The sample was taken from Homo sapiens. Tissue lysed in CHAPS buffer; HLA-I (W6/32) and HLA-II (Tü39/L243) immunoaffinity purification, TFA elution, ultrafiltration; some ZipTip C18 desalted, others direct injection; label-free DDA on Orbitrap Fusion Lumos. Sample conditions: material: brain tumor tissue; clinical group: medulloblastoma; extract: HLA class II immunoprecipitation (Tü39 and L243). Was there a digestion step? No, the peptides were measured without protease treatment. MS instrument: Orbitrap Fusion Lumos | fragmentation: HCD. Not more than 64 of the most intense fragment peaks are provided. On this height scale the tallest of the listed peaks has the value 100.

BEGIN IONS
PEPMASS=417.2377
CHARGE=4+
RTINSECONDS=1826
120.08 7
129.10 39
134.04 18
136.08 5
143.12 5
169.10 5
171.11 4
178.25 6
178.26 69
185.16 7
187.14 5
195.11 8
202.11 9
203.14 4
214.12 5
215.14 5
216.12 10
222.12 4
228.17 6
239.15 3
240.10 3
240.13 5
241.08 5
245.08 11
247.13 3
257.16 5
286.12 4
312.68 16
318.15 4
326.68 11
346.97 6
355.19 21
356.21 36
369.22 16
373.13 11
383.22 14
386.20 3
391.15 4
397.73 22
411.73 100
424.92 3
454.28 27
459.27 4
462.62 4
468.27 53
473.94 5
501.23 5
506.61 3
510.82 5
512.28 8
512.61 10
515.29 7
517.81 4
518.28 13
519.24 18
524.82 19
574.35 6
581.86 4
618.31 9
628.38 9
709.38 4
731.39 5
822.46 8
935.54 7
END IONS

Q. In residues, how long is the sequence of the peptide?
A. The peptide has 15 residues.

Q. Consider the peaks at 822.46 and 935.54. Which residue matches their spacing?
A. A gap of 113.08 fits leucine or isoleucine (L/I), residue mass 113.08.

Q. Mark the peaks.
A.
- 411.73: b8++
- 468.27: b9++
- 524.82: b10++
- 134.04: y1
- 519.24: y4
- 383.22: b7++
- 518.28: y14+++
- 245.08: y2-H2O
- 373.13: y3-H2O
- 618.31: y5
- 628.38: b6
- 822.46: b8
- 185.16: a2
- 935.54: b9
- 574.35: b11++
- 228.17: internal-VK
- 143.12: internal-GL-CO
- 731.39: y6
- 501.23: y4-H2O
- 257.16: internal-KQ
- 459.27: b9-H2O++
- 391.15: y3
- 171.11: internal-GL
- 386.20: internal-KQE

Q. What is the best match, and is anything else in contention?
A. IVRTGTHGLLVKQED
Match probability: 99%
Could also be: none close

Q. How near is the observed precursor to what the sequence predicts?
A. The mass error is +0.4 ppm, as the calculated m/z is 417.2375.

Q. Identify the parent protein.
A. Alpha-2-macroglobulin (A2M, P01023), residues 505 to 519.

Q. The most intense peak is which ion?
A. m/z 411.73 is b8++: the first 8 residues (IVRTGTHG), charge 2+.